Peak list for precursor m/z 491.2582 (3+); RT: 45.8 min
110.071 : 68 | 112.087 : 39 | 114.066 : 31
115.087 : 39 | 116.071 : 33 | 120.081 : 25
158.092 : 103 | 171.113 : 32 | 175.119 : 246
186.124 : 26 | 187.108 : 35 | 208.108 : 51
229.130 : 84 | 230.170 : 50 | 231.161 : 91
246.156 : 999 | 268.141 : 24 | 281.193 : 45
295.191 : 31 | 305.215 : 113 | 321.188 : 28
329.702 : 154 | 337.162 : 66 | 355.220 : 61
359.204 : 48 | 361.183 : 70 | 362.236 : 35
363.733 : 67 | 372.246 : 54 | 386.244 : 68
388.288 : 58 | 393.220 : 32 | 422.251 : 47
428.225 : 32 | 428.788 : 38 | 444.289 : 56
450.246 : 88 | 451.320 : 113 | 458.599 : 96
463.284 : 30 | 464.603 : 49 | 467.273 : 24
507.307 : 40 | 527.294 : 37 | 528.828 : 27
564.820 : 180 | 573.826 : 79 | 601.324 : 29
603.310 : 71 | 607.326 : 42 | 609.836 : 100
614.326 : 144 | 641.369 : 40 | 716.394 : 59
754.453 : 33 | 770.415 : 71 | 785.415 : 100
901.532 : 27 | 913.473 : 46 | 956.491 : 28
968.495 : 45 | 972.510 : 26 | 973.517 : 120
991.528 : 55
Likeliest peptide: (tmtpro)-RQS(ph)LIEDAR (very high)
Mods: a TMTpro tag on the N-terminus and phosphorylation on S3
Formula: C52[13C]7H104N17[15N]2O22P
Theoretical neutral mass: 1470.7516 Da
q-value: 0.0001
Protein: Tyrosine 3-monooxygenase (TH, P07101)
Location: 69-77
Taxon: Homo sapiens
Measured neutral mass: 1470.753 Da
Residues whose order the peaks leave open: I5-E6
What each peak is: 175.119 y1, 246.156 y2, 361.183 y3, 603.310 y5, 716.394 y6, 231.161 b1 2+, 295.191 b2 2+, 158.092 y1-NH3, 229.130 y2-NH3, 785.415 y7-H3PO4, 913.473 y8-H3PO4, 329.702 b3-H3PO4 2+, 386.244 b4-H3PO4 2+, 507.307 b6-H3PO4 2+, 564.820 b7-H3PO4 2+, 458.599 prec-H3PO4 3+, 112.087 immonium R-NH3, 305.215 cleaved tag

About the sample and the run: The sample is from Homo sapiens. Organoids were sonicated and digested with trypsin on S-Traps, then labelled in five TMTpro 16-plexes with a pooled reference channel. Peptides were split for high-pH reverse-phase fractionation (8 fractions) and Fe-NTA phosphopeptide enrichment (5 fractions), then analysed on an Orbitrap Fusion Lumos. Sample conditions: material: cortical organoids. Proteolysis: trypsin. How were the spectra acquired? On Orbitrap Fusion Lumos, using HCD.